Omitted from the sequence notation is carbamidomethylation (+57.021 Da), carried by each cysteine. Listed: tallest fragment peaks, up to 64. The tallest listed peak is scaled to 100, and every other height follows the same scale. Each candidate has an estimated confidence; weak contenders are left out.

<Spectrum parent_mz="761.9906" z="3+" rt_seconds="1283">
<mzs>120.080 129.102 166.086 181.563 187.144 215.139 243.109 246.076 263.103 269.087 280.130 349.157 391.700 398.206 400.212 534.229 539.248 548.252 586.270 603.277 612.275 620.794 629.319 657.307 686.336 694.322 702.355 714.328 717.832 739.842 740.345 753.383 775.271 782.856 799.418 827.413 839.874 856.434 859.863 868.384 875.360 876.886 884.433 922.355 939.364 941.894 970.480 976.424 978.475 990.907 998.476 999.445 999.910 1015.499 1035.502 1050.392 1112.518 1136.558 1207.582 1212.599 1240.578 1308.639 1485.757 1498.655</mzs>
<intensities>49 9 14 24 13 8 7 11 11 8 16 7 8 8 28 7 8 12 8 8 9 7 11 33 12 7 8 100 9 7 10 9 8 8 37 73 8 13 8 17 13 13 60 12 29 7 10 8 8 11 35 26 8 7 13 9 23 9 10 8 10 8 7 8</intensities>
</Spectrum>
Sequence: GNSRGGGAGLGNNQGSNMGGGM(+15.99)NFG
Certainty: 50%
Alternatives: GNSRGGGAGLGNNQGSNM(+15.99)GGGMNFG, probability 40%
Ions assigned (top candidate): b7 586.270, b8 +A 657.307, b9 +G 714.328, b10 +L 827.413, b11 +G 884.433, b12 +N 998.476, b13 +N 1112.518, b14 +Q 1240.578, b14++ 620.794, y6-CH4SO 534.229, b9-NH3++ 349.157, b13-NH3++ 548.252, b14-NH3++ 612.275, a9 686.336, a10 799.418, a11 856.434, a12 970.480, internal NQ 243.109, Imm-F 120.080

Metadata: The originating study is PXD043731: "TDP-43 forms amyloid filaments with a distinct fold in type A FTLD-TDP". Sample origin: Homo sapiens. Proteolysis was carried out with chymotrypsin. Which instrument and fragmentation? Orbitrap Eclipse and HCD.